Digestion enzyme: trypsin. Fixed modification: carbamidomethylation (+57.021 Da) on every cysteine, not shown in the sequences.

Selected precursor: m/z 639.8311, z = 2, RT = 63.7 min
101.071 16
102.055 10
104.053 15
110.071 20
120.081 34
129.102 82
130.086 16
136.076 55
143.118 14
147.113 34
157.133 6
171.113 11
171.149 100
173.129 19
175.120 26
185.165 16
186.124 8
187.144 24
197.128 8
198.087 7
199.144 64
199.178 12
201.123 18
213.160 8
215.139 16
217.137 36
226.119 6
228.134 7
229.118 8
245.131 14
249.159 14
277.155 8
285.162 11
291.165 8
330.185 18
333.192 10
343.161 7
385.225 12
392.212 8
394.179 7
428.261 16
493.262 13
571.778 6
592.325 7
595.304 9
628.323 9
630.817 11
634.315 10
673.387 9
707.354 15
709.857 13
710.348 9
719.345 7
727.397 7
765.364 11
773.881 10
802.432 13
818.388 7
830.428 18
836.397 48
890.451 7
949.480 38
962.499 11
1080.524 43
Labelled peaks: {"y1 +K": 147.113, "y3 +SG": 291.165, "y4 +T": 392.212, "y5 +T": 493.262, "y6 +V": 592.325, "y7 +D": 707.354, "y8 +E": 836.397, "y9 +I": 949.480, "y10 +M": 1080.524, "b2 +VV": 199.144, "b3 +M": 330.185, "y1-H2O": 129.102, "y1-NH3": 130.086, "y2-H2O": 186.124, "y8-H2O": 818.388, "a2": 171.149, "parent-H2O^2": 630.817, "immonium E": 102.055, "immonium M": 104.053}
Possible sequences:
  VVMIEDVTTSGK: 90%
Formula: C54H95N13O20S | Precursor error: -4.7 ppm | Bond coverage: 9 of 11 | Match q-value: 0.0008 | Precursor neutral mass: 1277.648 Da